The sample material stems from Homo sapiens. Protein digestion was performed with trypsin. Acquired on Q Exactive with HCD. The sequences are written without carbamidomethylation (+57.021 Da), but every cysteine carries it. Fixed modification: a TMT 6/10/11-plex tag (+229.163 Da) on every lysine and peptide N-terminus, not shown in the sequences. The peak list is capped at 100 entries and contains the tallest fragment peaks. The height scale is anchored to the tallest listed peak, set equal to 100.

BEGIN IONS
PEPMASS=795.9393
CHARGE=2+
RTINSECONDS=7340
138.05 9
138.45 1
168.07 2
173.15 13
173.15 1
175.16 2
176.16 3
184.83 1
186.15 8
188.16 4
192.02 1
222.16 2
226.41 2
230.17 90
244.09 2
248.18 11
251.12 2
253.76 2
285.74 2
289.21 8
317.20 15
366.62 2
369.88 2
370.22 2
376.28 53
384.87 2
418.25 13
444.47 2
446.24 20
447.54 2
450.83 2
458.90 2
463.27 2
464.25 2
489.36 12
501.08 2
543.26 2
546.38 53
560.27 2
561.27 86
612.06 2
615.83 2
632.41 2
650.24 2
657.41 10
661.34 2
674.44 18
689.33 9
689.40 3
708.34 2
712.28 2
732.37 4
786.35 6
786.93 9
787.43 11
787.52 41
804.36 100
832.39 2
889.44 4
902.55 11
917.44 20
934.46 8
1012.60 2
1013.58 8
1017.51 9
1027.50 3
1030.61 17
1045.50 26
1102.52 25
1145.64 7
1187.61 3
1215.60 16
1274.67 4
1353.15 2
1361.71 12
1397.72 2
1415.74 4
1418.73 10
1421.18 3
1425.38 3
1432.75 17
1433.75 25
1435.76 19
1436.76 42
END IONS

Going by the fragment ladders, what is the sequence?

Taking the precursor at m/z 795.9393 with its charge of 2+, we get a neutral mass of 1589.864 Da.

y series | from C-terminus | start H2O + H+ (19.018):
y1 376.28: +357.26 = K(+229.16)
y2 489.36: +113.08 = L/I
y3 546.38: +57.02 = G
y4 674.44: +128.06 = Q
y5 787.52: +113.08 = L/I
y6 902.55: +115.03 = D
y7 1030.61: +128.06 = Q
y8 1145.64: +115.03 = D
y9 1274.67: +129.03 = E
Last y ion to whole peptide (MH+): 316.20 = S with the terminal +229.16

The b ions, taken from the N-terminus, build up from a proton (1.007):
b1 317.20: +316.19 = S with the terminal +229.16
b2 446.24: +129.04 = E
b3 561.27: +115.03 = D
b4 689.33: +128.06 = Q
b5 804.36: +115.03 = D
b6 917.44: +113.08 = L/I
b7 1045.50: +128.06 = Q
b8 1102.52: +57.02 = G
b9 1215.60: +113.08 = L/I
Subtract the last b ion from the whole peptide (MH+, less water): 357.26 = K(+229.16)

Peptide matched to the spectrum: SEDQDLQGLK, computed mass 1589.867 Da. The masses do not tell L from I, so that choice is not read from the ladders.

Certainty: firm
Ion assignments: b5 at 804.36; intact tag at 230.17; b3 at 561.27; y3 at 546.38; y1 at 376.28; y5 at 787.52; b7 at 1045.50; b8 at 1102.52; b2 at 446.24; b6 at 917.44; y4 at 674.44; y7 at 1030.61; b9 at 1215.60; b1 at 317.20; a2 at 418.25; y2 at 489.36; parent-NH3++ at 787.43; y6 at 902.55; y4-NH3 at 657.41; a7 at 1017.51; parent-H2O++ at 786.93; b4 at 689.33; y7-NH3 at 1013.58; a1 at 289.21; y8 at 1145.64; b5-H2O at 786.35; a6 at 889.44; y9 at 1274.67; a9 at 1187.61; b7-H2O at 1027.50; y7-H2O at 1012.60; b3-H2O at 543.26; internal-DQ at 244.09; a4 at 661.34